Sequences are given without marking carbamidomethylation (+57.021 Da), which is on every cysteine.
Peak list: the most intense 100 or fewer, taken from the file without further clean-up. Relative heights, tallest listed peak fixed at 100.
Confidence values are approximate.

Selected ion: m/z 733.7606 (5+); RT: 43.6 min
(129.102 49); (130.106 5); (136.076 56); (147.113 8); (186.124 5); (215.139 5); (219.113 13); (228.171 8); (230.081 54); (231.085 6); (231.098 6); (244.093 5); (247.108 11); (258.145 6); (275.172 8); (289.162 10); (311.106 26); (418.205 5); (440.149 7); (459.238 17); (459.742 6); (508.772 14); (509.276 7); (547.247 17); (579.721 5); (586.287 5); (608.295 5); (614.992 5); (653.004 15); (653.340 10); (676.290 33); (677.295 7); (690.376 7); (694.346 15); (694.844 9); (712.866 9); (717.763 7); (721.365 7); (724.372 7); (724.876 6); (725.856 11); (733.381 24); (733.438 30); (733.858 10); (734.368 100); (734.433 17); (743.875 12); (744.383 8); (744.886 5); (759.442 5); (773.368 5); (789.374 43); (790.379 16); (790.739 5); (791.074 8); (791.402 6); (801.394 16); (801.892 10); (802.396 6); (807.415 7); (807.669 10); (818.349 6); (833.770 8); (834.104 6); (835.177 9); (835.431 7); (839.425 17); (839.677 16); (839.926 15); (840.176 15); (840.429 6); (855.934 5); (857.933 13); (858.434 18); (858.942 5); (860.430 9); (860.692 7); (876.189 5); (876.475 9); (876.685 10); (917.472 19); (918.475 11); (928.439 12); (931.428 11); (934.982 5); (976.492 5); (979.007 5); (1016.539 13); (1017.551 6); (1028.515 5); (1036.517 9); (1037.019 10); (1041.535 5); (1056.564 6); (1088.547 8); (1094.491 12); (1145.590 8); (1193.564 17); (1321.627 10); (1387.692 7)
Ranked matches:
1. YM[Oxidation]EENDQLKKGAAVDGGKLDVGNAEVKLEEENR (prob. 0.99)
Modified residues: oxidation on M2
Theoretical neutral mass: 3663.7686 Da
Explained intensity: 45%
Bond coverage: 19 of 32
Organism: Homo sapiens
Precursor neutral mass: 3663.767 Da
Residues whose order the peaks leave open: Y1-M2, E4-K10, G11-A13, G22-A24, N32-R33
Fragment ions: 136.076 [Y immonium] | 789.374 [y6+] | 676.290 [y5+] | 311.106 [b2+] | 917.472 [y7+] | 858.434 [y15++ iso1] | 459.238 [y7++] | 547.247 [y4+] | 790.379 [y6+ iso1] | 801.394 [y14++] | 653.004 [y18+++] | 694.346 [y12++] | 508.772 [y8++] | 1016.539 [y8+] | 857.933 [y15++] | 743.875 [y13++] | 918.475 [y7+ iso1] | 247.108 [b2-CH4SO+] | 289.162 [y2+] | 801.892 [y14++ iso1] | 653.340 [y18+++ iso1] | 1037.019 [y19++ iso1] | 694.844 [y12++ iso1] | 1036.517 [y19++] | 744.383 [y13++ iso1] | 791.074 [y23+++ iso1] | 228.171 [int(VK)] | 1145.590 [y9+] | 509.276 [y8++ iso1] | 677.295 [y5+ iso1] | 724.372 [y20+++] | 1387.692 [y12+] | 440.149 [b3+] | 459.742 [y7++ iso1] | 1017.551 [y8+ iso1] | 802.396 [y14++ iso2] | 791.402 [y23+++ iso2] | 418.205 [y3+] | 244.093 [int(EN)] | 790.739 [y23+++] | 186.124 [int(KG)] | 858.942 [y15++ iso2] | 979.007 [y18++] | 744.886 [y13++ iso2] | 614.992 [y16+++]

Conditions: Sample origin: Homo sapiens. Experimental condition: clinical group: histologically normal; time: fetal; material: ovary; extract: basic reversed-phase peptide fractionation; method: basic reversed-phase fractionation, LTQ Orbitrap Elite; fraction: 15. Digestion protease: trypsin. Peptides were fragmented with HCD.